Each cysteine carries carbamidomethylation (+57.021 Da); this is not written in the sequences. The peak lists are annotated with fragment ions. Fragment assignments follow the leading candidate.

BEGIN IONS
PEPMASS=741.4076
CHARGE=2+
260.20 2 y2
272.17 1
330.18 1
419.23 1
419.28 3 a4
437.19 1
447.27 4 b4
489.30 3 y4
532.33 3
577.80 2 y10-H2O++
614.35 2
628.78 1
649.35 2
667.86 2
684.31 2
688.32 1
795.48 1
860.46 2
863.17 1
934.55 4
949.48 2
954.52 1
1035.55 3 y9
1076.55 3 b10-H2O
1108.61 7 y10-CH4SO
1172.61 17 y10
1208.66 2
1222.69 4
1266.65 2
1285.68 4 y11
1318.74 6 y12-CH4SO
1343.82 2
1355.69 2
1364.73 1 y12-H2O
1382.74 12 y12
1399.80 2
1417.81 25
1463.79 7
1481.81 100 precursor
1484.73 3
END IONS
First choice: VPLHSLM(ox)AQTQLK
Match confidence: very strong, 99%
Elemental formula: C65H112N18O19S
Precursor mass error: -4.4 ppm
Intensity explained: 68%
Bonds covered: 6 of 12
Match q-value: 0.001
Protein match: Heat shock protein 105 kDa (Hsph1, Q61699)
Protein positions: 319-331
Species: Mus musculus
Precursor neutral mass: 1480.801 Da

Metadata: organism=Mus musculus. Sample conditions: treatment: proximity-dependent biotinylation of Lima1 interactors; extract: anti-biotin antibody enrichment of biotinylated peptides. The digesting enzyme was trypsin. For these measurements the instrument was timsTOF Pro. Multiply charged fragments may be listed at their singly charged m/z, since the data were charge-deconvoluted.